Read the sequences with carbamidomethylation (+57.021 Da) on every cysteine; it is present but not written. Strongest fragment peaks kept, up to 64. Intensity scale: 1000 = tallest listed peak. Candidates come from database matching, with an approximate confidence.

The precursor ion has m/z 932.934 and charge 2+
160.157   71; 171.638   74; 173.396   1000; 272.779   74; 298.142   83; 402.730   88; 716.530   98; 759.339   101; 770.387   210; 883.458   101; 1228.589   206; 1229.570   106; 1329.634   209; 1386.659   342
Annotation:
y(6) 770.39
y(10) 1228.59
y(11) +T 1329.63
y(12) +G 1386.66
b(3)-18 298.14
First choice: DVTYGTN(+0.98)TELGFDYLR
Est. probability: 0.85
Modifications: deamidation on N7 | Theoretical neutral mass: 1863.8527 Da | Intensity explained: 38% | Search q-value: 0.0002 | From protein: Protein translocase subunit SecA (secA, A0A0D8FVV7) | Taxon: Ferrimicrobium acidiphilum | Neutral mass: 1863.853 Da | Order not fixed by the main ion series: D1-Y4, N7-L10, G11-R16

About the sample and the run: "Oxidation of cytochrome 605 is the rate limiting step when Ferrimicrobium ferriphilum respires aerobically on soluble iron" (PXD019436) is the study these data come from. Source species: Ferrimicrobium acidiphilum DSM 19497. Sample conditions: run type: fraction series; strain: DSM 19497; material: cells; fraction: basic reverse phase fraction 08. The digestion used trypsin. Precursors were fragmented using HCD; instrument: Orbitrap Fusion.